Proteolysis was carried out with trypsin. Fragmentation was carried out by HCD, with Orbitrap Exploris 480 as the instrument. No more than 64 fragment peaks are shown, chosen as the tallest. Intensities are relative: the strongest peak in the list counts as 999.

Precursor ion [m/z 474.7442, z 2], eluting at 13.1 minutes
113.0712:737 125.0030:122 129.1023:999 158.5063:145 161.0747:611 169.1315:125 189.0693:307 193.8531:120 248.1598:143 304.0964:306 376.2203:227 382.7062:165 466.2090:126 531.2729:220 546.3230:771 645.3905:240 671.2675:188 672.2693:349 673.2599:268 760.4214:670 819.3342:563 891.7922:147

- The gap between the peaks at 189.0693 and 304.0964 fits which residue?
  The interval measures 115.0271 and matches aspartate (D), residue mass 115.0269.

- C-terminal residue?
  Lysine (K).

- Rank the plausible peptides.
    GMDVGIGATK	firm, 99%

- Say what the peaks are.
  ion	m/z
y1-H2O	129.1023
a2	161.0747
b2	189.0693
y2	248.1598
b3	304.0964
y4	376.2203
y6	546.3230
y7	645.3905
y8	760.4214

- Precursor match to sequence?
  m/z (calc) = 474.7446; error = -0.8 ppm.

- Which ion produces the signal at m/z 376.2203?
  m/z 376.2203, ion y4, the last 4 residues (GATK), charge 1+.

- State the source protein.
  FAD/NAD(P)-binding oxidoreductase (CPZ25_020315, A0A4P9CCV6), residues 35 to 44.